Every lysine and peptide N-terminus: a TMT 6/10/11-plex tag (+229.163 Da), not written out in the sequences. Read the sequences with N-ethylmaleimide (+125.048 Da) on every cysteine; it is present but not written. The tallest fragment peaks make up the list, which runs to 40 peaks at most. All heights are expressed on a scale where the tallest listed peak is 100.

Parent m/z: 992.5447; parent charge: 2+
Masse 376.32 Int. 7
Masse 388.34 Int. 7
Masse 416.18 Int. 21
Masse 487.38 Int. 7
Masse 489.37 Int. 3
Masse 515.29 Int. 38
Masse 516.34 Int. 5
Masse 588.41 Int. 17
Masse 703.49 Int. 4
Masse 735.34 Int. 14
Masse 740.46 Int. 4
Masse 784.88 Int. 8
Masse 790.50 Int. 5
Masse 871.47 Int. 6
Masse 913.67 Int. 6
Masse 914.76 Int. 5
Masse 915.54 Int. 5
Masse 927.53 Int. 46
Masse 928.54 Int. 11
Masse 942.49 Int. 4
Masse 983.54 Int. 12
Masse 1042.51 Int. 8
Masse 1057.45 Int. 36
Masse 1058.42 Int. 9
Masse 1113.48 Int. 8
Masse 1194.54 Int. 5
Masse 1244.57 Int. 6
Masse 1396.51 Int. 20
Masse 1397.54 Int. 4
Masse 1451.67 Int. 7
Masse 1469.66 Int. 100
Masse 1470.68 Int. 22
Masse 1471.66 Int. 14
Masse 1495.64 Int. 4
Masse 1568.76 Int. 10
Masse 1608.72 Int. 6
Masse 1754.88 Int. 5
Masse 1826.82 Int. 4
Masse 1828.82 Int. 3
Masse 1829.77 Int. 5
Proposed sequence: WVPQMADHSDVLK
Chance of being right: 0.99
Modifications: only the fixed ones | Formula: C84[13C]8H144N20[15N]2O24S | Calculated mass: 1983.0654 Da | Precursor error: +4.8 ppm | Share of listed intensity explained: 91% | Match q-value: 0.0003 | Protein match: Hydroxymethylglutaryl-CoA lyase, mitochondrial (Hmgcl, P38060) | Protein positions: 81-93 | Organism: Mus musculus | Measured neutral mass: 1983.075 Da
Annotated peaks: 376.32 [y(1)], 489.37 [y(2)], 588.41 [y(3)], 703.49 [y(4)], 790.50 [y(5)], 927.53 [y(6)], 1042.51 [y(7)], 1113.48 [y(8)], 1244.57 [y(9)], 1469.66 [y(11)], 735.34 [y(11)++], 1568.76 [y(12)], 784.88 [y(12)++], 416.18 [b(1)], 515.29 [b(2)], 740.46 [b(4)], 871.47 [b(5)], 942.49 [b(6)], 1057.45 [b(7)], 1194.54 [b(8)], 1396.51 [b(10)], 1495.64 [b(11)], 1608.72 [b(12)], 1451.67 [y(11)-H2O], 388.34 [a(1)], 487.38 [a(2)], 983.54 [prec-H2O++], 516.34 [b(2) M+1], 928.54 [y(6) M+1], 1058.42 [b(7) M+1], 1397.54 [b(10) M+1], 1470.68 [y(11) M+1]

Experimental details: The specimen is from Mus musculus. The study developed a mass spectrometric method to detect selenium incorporated into proteins in place of sulfur, focusing on thermogenic adipose tissue in mice. It examined facultative selenocysteine incorporation at cysteine sites such as UCP1 C253 and the effect of dietary selenium supplementation. Cleaved with trypsin. Tandem mass spectra were obtained on LTQ Orbitrap Velos by means of CID fragmentation. The fragment scans are low resolution (about ±0.5 m/z).